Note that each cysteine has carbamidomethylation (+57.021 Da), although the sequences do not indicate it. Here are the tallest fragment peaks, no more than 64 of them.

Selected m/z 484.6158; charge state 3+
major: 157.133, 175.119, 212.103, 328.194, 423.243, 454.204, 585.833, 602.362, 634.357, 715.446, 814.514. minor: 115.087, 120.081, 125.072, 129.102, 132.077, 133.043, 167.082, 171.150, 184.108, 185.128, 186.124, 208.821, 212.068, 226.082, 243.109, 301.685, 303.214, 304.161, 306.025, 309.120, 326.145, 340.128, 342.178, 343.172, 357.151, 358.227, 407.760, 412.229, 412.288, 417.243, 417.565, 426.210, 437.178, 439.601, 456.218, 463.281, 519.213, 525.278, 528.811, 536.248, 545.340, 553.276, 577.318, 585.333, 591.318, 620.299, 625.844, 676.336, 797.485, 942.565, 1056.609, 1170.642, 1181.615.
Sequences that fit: {"AIPNNQVLGKIER": "99%"}
Modifications: none; Molecular formula: C63H110N20O19; Calculated monoisotopic mass: 1450.8256 Da; Intensity explained: 77%; Bond coverage: 11 of 12; Protein match: Endothelial differentiation-related factor 1 (EDF1, O60869); Location: 114-126; Observed mass: 1450.826 Da; Residues whose order the peaks leave open: A1-I2
Fragment annotation: a2 (157.133) | y1 (175.119) | int. PN-CO (184.108) | b2 (185.128) | int. GK (186.124) | int. PN (212.103) | int. NQ (243.109) | y5++ (301.685) | y2 (304.161) | int. PNN (326.145) | int. NQV (342.178) | int. NNQ (357.151) | y6++ (358.227) | y7++ (407.760) | int. LGKI (412.288) | y3 (417.243) | y11+++ (423.243) | int. PNNQ (454.204) | int. NNQV (456.218) | y8-NH3++ (463.281) | y9++ (528.811) | y4 (545.340) | int. PNNQV (553.276) | y10-NH3++ (577.318) | y5-NH3 (585.333) | y10++ (585.833) | y5 (602.362) | y11-NH3++ (625.844) | y11++ (634.357) | y6 (715.446) | y7-NH3 (797.485) | y7 (814.514) | y8 (942.565) | y9 (1056.609)

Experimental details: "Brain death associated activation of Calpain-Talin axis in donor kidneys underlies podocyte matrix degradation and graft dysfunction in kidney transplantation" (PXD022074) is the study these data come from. Sample organism: Homo sapiens. Sample conditions: run type: fraction series; material: kidney cortex biopsy, pooled; fraction: gel slice 21. Digestion of the proteins employed trypsin. Which instrument? Q Exactive HF.